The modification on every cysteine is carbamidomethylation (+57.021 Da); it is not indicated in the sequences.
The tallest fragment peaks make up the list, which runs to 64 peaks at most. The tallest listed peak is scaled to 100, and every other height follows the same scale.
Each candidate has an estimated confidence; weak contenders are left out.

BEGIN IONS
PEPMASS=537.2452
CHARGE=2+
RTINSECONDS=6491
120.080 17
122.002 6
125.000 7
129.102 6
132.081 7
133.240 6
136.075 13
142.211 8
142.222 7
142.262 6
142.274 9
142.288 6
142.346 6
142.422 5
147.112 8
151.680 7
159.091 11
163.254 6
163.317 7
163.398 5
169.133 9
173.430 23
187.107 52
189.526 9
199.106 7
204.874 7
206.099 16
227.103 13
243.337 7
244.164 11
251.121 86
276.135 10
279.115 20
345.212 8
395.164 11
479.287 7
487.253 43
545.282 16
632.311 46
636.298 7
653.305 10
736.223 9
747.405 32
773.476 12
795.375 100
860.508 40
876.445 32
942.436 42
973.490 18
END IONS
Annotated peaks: 545.282 y4; 632.311 y5; 795.375 y6; 942.436 y7; 279.115 b2; 251.121 a2; 120.080 imm. F; 136.075 imm. Y
Assignment: MFYSFQDK(+8.01) (98%)
Modified residues: a heavy SILAC label on K8
Precursor mass error: -1.9 ppm
Cleavages seen: 4 of 7
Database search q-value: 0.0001
Neutral mass: 1072.476 Da

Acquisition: Origin (species): Homo sapiens. Sample details: strain: HEK293T; material: cells; extract: FLAG pull-down of PP7-tagged RNA. The proteins underwent trypsin digestion. The instrument was Orbitrap Fusion, and the fragmentation method was HCD.